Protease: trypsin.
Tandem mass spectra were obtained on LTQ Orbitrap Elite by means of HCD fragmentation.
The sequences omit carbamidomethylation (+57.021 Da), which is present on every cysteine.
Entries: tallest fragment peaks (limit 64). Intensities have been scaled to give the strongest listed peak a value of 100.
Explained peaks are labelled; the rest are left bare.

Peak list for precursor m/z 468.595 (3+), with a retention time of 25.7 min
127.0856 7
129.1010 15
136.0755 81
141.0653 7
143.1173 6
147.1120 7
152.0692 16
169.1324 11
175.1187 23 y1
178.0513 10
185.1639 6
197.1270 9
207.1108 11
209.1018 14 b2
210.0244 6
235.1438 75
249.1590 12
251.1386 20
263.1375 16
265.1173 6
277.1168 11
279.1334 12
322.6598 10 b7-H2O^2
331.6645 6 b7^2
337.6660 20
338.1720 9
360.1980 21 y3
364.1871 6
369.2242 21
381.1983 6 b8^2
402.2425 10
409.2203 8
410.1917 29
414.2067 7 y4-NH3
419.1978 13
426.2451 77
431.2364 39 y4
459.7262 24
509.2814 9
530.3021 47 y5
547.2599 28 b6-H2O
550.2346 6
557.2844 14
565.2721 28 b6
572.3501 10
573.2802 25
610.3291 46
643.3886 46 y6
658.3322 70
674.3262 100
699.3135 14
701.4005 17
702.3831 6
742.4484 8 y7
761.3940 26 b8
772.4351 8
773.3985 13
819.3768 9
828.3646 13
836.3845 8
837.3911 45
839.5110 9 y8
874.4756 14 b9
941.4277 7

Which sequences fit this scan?
HAPTGTPVLVAGQR [near certain, 99%]